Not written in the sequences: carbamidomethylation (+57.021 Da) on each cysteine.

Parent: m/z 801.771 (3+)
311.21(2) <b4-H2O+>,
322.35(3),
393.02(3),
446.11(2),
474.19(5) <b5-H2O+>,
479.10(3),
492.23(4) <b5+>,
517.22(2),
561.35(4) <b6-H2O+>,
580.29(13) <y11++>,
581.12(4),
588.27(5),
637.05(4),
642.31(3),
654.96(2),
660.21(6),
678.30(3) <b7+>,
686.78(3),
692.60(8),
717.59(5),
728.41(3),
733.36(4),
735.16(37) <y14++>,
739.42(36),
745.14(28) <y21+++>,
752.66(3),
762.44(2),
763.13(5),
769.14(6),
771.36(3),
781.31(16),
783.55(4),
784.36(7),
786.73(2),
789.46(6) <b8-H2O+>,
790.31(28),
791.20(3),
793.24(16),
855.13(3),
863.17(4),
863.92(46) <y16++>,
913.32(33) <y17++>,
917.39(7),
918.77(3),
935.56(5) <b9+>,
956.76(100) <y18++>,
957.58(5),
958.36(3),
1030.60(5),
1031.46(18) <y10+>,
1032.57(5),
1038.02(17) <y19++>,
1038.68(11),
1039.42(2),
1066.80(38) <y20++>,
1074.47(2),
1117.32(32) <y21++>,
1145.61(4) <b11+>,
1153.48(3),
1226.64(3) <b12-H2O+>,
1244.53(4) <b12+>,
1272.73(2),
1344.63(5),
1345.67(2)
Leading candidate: VATGYSVEQPIVKPNMVTITGAK
Reliability: firm
Modifications: none
Theoretical neutral mass: 2402.2879 Da
Share of listed intensity explained: 61%
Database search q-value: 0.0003
Precursor neutral mass: 2402.291 Da

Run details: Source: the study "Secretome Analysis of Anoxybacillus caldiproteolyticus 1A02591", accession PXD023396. In terms of species, the sample is from Thermaerobacillus caldiproteolyticus. enzyme=trypsin. MS2 spectra: CID, acquired on LTQ Orbitrap Elite. MS2 resolution: low (0.5 m/z tolerance).